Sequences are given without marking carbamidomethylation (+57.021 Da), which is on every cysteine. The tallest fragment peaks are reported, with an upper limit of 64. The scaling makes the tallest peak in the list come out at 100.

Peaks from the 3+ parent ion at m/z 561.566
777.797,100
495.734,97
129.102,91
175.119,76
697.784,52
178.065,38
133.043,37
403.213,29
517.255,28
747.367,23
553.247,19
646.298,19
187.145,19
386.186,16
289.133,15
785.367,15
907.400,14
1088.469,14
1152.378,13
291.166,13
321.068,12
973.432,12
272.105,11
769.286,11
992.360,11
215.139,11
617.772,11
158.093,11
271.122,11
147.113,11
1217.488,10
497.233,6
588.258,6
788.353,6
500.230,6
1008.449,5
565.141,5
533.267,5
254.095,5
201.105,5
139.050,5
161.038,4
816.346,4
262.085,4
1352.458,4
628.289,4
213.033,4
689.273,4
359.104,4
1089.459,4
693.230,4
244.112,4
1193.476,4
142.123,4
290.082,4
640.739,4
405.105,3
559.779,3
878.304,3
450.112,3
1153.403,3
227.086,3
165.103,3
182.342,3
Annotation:
175.12,y1 +R
403.21,y3 +PM
517.26,y4 +N
646.30,y5 +E
495.73,y8++ +GMR
553.25,y9++ +D
617.77,y10++ +E
697.78,y11++ +C
777.80,y12++ +C
289.13,b2 +KC
693.23,b5 +CED
640.74,b10++
689.27,b11++ +P
158.09,y1-NH3
386.19,y3-NH3
500.23,y4-NH3
628.29,y5-H2O
785.37,y6-NH3
973.43,y8-NH3
1088.47,y9-NH3
769.29,y12-NH3++
271.12,b2-H2O
272.11,b2-NH3
262.09,internal CE-CO
290.08,internal CE
321.07,internal CC
405.11,internal CED
450.11,internal CCE
565.14,internal CCED
133.04,C(cam) immonium
Candidates, best first:
1. KCCEDGMRENPMR (0.99)
Formula: C63H107N23O23S4
Monoisotopic mass: 1681.6793 Da
Bonds covered: 10 of 12
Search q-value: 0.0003
Measured neutral mass: 1681.676 Da
Residues the ladder does not order: G6-R8

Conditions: In terms of species, the sample is from Homo sapiens. Serum proteomes were profiled longitudinally in mother-infant dyads with HLA-conferred type 1 diabetes susceptibility, where infants were weaned to extensively hydrolyzed or regular infant formula. Maternal samples were taken in pregnancy, at delivery and postpartum, and infant samples from cord blood onward, to study feeding effects, dyad correlations and perinatal and age-related changes. Experimental condition: material: serum; clinical group: HLA-conferred type 1 diabetes risk. Cleavage enzyme: trypsin. Fragment spectra were generated by HCD and measured on Q Exactive HF.